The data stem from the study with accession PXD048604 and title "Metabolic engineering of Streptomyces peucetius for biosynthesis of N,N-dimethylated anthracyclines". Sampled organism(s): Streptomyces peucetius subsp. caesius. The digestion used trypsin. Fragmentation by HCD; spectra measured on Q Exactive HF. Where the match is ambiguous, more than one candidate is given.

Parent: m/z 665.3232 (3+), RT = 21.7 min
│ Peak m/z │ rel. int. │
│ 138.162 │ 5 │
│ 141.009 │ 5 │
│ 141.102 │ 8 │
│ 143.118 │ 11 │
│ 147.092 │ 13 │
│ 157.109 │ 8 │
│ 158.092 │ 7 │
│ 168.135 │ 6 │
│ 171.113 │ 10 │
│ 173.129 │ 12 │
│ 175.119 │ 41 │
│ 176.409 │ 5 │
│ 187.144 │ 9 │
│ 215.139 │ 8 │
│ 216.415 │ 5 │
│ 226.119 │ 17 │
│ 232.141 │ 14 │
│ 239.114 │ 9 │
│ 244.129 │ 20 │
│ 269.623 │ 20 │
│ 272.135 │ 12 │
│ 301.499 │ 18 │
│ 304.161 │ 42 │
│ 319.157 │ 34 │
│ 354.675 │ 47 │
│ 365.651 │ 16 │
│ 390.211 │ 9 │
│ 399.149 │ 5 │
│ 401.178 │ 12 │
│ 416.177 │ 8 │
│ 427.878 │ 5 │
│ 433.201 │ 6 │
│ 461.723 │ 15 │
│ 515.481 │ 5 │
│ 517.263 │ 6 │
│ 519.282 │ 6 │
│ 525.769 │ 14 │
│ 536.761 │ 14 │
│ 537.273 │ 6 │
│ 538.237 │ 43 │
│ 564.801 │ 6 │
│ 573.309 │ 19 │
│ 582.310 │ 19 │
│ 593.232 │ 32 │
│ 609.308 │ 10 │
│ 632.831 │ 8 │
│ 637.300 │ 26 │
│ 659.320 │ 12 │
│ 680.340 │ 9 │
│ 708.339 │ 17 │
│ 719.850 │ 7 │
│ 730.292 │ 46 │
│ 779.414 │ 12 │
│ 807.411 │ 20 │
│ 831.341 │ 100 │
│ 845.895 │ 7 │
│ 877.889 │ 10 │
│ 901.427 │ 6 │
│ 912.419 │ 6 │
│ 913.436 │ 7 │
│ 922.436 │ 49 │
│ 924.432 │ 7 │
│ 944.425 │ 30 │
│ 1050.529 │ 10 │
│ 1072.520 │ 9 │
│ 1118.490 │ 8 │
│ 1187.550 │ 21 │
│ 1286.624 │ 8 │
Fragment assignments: 175.12 y1 +R; 304.16 y2 +E; 433.20 y3 +E; 593.23 y4 +C[Carbamidomethyl]; 730.29 y5 +H; 365.65 y5 2+; 831.34 y6 +T; 416.18 y6 2+; 944.43 y7 +I; 1072.52 y8 +K; 536.76 y8 2+; 1187.55 y9 +D; 1286.62 y10 +V; 272.14 b2 +RD; 401.18 b3 +E; 538.24 b4 +H; 269.62 b4 2+; 637.30 b5 +V; 319.16 b5 2+; 708.34 b6 +A; 354.68 b6 2+; 807.41 b7 +V; 922.44 b8 +D; 461.72 b8 2+; 1050.53 b9 +K; 525.77 b9 2+; 582.31 b10 2+ +I; 632.83 b11 2+ +T; 845.90 b14 2+ +HC[Carbamidomethyl]E; 157.11 y1-H2O; 158.09 y1-NH3; 719.85 y12-H2O 2+; 517.26 b9-NH3 2+; 573.31 b10-H2O 2+; 901.43 b15-H2O 2+; 609.31 a5; 779.41 a7; 659.32 precursor-H2O 3+; 143.12 int. VA-CO; 171.11 int. VA; 187.14 int. IT-CO; 215.14 int. IT; 239.11 int. TH; 244.13 int. DK
Shortlist:
1. RDEHVAVDKITHC[Carbamidomethyl]EER [99%]
Molecular formula: C81H132N28O29S; Error: +2.1 ppm; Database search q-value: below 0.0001